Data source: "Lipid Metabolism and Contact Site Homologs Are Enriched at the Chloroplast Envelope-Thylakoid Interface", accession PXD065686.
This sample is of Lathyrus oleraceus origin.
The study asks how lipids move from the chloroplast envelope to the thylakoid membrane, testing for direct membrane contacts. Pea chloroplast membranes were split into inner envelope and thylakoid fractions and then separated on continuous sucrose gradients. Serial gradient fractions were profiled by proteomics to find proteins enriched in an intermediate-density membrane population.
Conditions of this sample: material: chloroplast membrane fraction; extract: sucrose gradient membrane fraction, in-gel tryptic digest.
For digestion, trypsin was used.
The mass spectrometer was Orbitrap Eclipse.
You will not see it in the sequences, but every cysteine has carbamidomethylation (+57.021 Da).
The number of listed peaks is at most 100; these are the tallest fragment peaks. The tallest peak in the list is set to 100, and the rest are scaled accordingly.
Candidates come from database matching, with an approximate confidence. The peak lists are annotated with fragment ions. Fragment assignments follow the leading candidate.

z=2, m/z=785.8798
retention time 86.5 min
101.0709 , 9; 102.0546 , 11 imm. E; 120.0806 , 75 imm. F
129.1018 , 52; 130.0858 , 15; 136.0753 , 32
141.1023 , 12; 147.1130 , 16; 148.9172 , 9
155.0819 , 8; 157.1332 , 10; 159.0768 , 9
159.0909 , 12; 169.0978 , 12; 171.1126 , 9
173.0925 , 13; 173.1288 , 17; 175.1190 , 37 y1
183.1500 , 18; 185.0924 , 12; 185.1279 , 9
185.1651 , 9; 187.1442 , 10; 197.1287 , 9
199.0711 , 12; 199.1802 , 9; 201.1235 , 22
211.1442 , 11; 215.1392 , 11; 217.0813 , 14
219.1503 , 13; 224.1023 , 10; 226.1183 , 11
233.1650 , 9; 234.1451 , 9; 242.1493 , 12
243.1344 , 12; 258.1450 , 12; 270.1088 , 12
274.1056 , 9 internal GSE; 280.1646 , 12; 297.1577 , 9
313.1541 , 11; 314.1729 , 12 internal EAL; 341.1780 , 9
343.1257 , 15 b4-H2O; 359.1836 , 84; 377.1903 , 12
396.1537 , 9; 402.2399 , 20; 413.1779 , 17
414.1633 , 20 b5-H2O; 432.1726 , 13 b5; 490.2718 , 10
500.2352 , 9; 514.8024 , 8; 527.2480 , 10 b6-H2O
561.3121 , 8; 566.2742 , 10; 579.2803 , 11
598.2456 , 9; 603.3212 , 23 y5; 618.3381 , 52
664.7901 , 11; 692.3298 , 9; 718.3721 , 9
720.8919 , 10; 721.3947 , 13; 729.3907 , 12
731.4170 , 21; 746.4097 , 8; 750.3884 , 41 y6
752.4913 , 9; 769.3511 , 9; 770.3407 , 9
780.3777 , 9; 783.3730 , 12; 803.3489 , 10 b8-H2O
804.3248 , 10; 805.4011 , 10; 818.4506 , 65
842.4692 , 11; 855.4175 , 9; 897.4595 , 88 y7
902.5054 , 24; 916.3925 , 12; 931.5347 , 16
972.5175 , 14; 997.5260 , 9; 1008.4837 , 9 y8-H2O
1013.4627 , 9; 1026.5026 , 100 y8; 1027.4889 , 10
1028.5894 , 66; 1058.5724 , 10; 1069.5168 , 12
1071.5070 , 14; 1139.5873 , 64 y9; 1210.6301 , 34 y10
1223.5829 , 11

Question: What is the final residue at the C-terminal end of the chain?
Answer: R (arginine).

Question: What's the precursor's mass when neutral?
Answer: 1569.745 Da, i.e. (m/z − 1.00728) × 2.

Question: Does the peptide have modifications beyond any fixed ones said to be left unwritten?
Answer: No reportable modification.

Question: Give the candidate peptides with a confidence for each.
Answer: SGSEALEFFSNLNR
ID confidence: 99%